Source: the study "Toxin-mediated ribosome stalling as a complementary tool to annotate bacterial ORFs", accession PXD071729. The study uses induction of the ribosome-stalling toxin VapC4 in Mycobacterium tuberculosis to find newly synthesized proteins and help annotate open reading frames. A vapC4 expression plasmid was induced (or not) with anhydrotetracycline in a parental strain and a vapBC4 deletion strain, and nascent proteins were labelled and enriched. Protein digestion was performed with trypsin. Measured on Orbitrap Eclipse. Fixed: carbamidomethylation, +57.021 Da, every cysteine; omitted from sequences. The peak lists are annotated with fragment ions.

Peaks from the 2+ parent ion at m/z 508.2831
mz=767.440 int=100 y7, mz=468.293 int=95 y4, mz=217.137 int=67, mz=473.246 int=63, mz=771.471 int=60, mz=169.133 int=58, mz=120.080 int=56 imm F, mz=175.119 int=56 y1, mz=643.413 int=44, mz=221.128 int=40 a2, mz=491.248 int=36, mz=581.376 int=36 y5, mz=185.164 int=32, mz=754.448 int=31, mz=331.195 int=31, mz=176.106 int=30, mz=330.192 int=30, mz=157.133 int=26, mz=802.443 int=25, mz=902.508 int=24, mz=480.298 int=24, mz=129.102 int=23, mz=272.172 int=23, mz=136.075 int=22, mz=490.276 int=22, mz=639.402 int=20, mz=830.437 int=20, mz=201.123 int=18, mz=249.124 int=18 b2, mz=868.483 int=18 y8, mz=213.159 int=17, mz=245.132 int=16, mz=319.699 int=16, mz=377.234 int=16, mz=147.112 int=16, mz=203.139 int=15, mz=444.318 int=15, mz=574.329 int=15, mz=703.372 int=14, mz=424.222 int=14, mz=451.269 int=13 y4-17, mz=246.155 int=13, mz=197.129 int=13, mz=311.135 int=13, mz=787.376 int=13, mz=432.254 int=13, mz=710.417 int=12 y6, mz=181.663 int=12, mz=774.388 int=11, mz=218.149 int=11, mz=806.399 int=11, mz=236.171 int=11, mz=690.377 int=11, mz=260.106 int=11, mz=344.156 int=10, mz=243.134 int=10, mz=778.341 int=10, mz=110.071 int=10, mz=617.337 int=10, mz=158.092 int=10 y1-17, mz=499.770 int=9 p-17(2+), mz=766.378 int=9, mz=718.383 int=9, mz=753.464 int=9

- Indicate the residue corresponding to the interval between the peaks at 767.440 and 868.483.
  It works out to 101.043, which fits threonine (T) (residue mass 101.048).

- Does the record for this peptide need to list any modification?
  No, none.

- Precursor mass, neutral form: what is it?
  Mass (neutral) 1014.552 Da, computed as (m/z − 1.00728) × 2.

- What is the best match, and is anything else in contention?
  {"FTGELPPVR": "very strong"}
Likely also present: IMQAQLLAK/2 at m/z 508.30, with y1 147.112, y2 218.149, b2 245.132, y4 444.318, y6 643.413, y7 771.471, y8 902.508